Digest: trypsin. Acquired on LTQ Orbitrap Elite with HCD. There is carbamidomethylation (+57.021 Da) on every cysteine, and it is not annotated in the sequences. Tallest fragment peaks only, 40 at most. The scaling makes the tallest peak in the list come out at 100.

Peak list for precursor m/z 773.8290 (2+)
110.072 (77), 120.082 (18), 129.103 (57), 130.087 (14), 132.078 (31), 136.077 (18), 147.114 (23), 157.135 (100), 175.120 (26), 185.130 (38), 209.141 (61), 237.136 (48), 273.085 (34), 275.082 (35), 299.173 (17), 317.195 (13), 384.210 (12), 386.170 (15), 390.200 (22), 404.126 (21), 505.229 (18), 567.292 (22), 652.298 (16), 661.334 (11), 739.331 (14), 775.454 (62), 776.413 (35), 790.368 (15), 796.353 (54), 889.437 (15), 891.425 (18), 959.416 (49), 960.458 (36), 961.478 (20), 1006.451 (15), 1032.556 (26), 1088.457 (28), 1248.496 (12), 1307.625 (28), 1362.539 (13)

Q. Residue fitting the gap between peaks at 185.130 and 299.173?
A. The two peaks differ by 114.043; this matches asparagine (N), residue mass 114.043.

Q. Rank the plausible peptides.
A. AINCEYGSFDNEK (firm, 99%)

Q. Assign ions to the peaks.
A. a2 at 157.14, y1-H2O at 129.10, y7 at 796.35, y8 at 959.42, b2 at 185.13, y9 at 1088.46, y1 at 147.11, y3 at 390.20, internal NCE at 404.13, imm(F) at 120.08, imm(Y) at 136.08, y4 at 505.23, b3 at 299.17, y5 at 652.30, y6 at 739.33, y1-NH3 at 130.09, y11 at 1362.54, y10 at 1248.50

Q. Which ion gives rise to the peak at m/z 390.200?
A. Peak at m/z 390.200, assigned y3: the last 3 residues (NEK), charge 1+.

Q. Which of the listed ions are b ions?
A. b2 and b3.

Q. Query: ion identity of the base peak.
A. m/z 157.135 is due to a2, that is, the first 2 residues (AI), charge 1+, minus CO.

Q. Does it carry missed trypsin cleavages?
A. Count: 0.